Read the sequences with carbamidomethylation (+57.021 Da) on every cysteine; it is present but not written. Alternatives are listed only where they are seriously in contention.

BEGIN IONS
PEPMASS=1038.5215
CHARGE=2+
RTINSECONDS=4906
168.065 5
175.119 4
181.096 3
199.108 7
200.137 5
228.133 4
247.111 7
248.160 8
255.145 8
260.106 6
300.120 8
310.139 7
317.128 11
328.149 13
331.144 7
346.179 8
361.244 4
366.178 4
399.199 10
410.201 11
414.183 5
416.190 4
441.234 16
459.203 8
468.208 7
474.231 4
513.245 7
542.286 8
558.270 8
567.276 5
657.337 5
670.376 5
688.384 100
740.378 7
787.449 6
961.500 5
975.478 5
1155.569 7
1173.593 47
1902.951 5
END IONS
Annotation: 181.096: PT-H2O internal, 199.108: PT internal, 200.137: QV-CO internal, 228.133: QV internal, 247.111: VM(+15.99) internal, 248.160: y2+, 260.106: MQ internal, 300.120: PDS internal, 310.139: PTE-H2O internal, 317.128: GMQ internal, 328.149: PTE internal, 331.144: b4+, 346.179: VVM(+15.99) internal, 361.244: y3+, 441.234: PTEL internal, 459.203: b5+, 558.270: b6+, 657.337: b7+, 670.376: y6-H2O+, 688.384: y6+, 740.378: b8-CH4SO+, 787.449: y7+, 1173.593: y11+
Possible identities: {"AAGMQVVM(+15.99)VPDSSVPTELTK": "90%"}
PTMs: oxidation on M8
Formula: C88H150N22O31S2
Calculated monoisotopic mass: 2075.0279 Da
Mass error: +0.3 ppm
Intensity explained: 74%
Bond coverage: 9 of 19
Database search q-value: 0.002
Source protein: Pseudouridine-5'-phosphatase (g.14114, A0A1B6G3U6)
Stretches of unproven order: A1-M4, M8-V9, P10-S13, P15-E17, T19-K20

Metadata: The sample: organism: Cuerna striata; material: spermatostyles (pooled from several males); extract: SDS-PAGE gel slice, in-gel tryptic digest; fraction: gel slice 2. Digestion protease: trypsin. Instrument of acquisition: Orbitrap Fusion Lumos.